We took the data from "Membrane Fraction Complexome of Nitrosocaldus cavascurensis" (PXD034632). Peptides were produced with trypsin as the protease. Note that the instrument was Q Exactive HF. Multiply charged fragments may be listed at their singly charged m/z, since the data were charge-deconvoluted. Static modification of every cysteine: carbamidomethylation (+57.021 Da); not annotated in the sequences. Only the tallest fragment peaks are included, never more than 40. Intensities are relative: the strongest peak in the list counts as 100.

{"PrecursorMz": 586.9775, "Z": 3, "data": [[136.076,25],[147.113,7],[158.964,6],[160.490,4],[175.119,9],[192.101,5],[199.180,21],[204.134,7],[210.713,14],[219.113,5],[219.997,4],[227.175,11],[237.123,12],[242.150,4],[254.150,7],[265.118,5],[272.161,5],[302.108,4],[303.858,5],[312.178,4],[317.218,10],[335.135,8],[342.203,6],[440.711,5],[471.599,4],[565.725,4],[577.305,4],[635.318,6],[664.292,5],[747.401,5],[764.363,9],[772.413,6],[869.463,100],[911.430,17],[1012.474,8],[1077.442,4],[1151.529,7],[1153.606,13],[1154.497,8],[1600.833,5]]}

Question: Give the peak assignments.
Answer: {"175.119": "y1+", "312.178": "y2+", "772.413": "y6+", "869.463": "y7+", "1153.606": "y10+", "577.305": "y10++", "227.175": "b2+", "342.203": "b3+", "199.180": "a2+", "237.123": "internal TY-CO", "265.118": "internal TY", "335.135": "internal YGN", "136.076": "imm. Y"}

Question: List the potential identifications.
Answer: IIDTYGNLPAEFLHR (0.99)